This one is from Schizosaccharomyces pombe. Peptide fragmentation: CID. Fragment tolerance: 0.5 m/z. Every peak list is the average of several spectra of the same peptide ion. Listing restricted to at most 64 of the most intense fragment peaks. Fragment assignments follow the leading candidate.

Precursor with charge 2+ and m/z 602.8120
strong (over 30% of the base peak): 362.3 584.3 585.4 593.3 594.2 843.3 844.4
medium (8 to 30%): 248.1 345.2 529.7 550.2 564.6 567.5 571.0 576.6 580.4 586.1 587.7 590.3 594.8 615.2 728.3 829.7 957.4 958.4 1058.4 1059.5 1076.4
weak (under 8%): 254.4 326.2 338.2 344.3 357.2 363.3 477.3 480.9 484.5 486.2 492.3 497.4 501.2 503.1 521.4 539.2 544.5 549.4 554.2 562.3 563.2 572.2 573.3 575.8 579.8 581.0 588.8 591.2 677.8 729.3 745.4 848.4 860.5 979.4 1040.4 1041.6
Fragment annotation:
248.1	y2 +TK
362.3	y3 +N
590.3	y5 +ID
848.4	y7 +EE
357.2	b3 +SLR
486.2	b4 +E
615.2	b5 +E
728.3	b6 +I
843.3	b7 +D
957.4	b8 +N
1058.4	b9 +T
529.7	b9²⁺
550.2	y9-H2O²⁺
1040.4	b9-H2O
594.2	prec-H2O²⁺
363.3	y3 isotope
591.2	y5 isotope
729.3	b6 isotope
844.4	b7 isotope
958.4	b8 isotope
1041.6	b9-H2O isotope
1059.5	b9 isotope
Best match: SLREEIDNTK, probability 99%
Formula: C49H85N15O20; Calculated mass: 1203.6095 Da; Share of listed intensity explained: 52%; Protein match: Intracellular protein transport protein uso1 (uso1, Q09857); Position in protein: 638-647; Taxon: Schizosaccharomyces pombe